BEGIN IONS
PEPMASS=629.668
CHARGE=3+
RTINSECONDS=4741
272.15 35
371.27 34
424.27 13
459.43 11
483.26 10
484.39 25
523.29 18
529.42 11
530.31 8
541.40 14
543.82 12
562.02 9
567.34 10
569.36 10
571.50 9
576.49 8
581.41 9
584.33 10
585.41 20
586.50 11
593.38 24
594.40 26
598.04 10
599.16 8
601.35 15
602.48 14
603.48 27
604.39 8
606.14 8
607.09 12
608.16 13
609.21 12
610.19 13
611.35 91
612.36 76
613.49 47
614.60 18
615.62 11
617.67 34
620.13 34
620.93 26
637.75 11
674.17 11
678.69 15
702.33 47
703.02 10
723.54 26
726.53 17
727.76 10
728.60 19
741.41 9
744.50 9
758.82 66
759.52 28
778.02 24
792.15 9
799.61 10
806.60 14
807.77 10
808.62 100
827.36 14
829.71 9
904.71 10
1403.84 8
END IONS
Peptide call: EQLAVEAYADALELVPR [0.99]
Elemental formula: C84H135N21O28; Theoretical neutral mass: 1885.9785 Da; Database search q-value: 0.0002; Protein match: Thermosome subunit 2 (cct2, O30560); Organism: Haloferax volcanii
Identified fragments:
m/z 272.15: y2+
m/z 371.27: y3+ or b3+
m/z 424.27: b4-H2O+
m/z 484.39: y4+
m/z 523.29: b5-H2O+
m/z 541.40: b5+
m/z 581.41: b11++
m/z 674.17: y12++
m/z 702.33: b13++
m/z 723.54: y13++
m/z 726.53: y6+
m/z 741.41: b7+
m/z 758.82: y14++ or b14++
m/z 799.61: b15-H2O++
m/z 808.62: b15++
m/z 1403.84: b13+

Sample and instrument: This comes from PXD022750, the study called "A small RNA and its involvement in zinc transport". The sample was prepared from Haloferax volcanii. The sample: strain: H66; genotype: wild type; material: cells; extract: cytosolic fraction; medium: Hv-Ca medium with uracil; time: exponential phase (OD650 0.6-0.74). Proteins were cut into peptides with trypsin. Instrument used: LTQ Orbitrap Velos. Fragmentation used: CID. Fragments were measured at unit resolution, so match them within 0.5 m/z.